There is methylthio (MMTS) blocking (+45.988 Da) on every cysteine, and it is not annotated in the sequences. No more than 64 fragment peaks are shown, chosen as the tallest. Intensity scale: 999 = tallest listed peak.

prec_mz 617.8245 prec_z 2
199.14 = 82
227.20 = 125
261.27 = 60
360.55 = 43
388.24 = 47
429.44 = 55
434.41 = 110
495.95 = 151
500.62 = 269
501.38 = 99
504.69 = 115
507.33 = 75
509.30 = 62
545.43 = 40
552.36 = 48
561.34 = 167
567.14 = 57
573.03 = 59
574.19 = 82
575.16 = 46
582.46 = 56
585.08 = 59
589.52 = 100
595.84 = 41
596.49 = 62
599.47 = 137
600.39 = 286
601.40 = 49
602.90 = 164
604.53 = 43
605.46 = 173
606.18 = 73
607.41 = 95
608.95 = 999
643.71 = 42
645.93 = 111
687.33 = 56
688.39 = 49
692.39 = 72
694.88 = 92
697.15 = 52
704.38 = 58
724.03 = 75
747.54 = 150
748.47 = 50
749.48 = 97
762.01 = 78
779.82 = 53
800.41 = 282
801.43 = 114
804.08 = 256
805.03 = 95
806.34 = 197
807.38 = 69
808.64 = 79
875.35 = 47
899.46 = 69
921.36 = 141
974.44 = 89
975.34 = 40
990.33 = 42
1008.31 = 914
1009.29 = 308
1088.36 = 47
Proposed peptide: ILSDGGANFVNK
How sure: very high
PTMs: none
Chemical formula: C54H87N15O18
Monoisotopic mass: 1233.6354 Da
Explained intensity: 46%
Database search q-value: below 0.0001
Organism: Bemisia tabaci
Order not fixed by the main ion series: A7-N8
Labelled peaks: 199.14: a2, 227.20: b2, 261.27: y2, 504.69: y10++, 507.33: y4, 561.34: y11++, 608.95: precursor-H2O++, 692.39: y6, 749.48: y7, 806.34: y8, 807.38: y8 iso1, 875.35: b9, 921.36: y9, 974.44: b10, 975.34: b10 iso1, 990.33: y10-H2O, 1008.31: y10, 1009.29: y10 iso1, 1088.36: b11

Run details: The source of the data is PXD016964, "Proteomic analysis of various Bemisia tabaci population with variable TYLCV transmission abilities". Sample organism: Bemisia tabaci. Recorded for this sample: material: whole adult insects; medium: cotton seedlings. Peptides were generated by digestion with trypsin. Acquisition was done on LTQ Orbitrap Velos. The fragment scans are low resolution (about ±0.5 m/z).